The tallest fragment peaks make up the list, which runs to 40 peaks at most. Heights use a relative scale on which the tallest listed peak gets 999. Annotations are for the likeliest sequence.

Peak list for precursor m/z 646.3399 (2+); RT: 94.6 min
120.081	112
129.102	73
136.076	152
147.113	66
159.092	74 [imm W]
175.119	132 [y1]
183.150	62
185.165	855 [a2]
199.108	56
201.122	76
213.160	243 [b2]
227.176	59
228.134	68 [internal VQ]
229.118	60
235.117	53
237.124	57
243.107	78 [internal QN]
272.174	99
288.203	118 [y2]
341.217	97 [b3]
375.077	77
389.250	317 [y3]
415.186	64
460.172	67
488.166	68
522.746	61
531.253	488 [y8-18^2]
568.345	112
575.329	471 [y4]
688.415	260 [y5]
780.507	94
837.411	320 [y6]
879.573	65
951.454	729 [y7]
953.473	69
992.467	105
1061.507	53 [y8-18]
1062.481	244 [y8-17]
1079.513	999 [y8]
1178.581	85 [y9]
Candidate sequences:
- LVQNC(+45.99)LWTLR: almost certain, 99%
PTMs: methylthio (MMTS) blocking on C5; Bonds covered: 9 of 9; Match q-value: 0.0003; Order not fixed by the main ion series: none

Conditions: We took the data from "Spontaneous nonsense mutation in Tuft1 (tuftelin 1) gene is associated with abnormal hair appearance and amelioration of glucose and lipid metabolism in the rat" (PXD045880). Biological source: Rattus norvegicus. Enzyme: trypsin. Which instrument and fragmentation? Orbitrap Exploris 480 and HCD.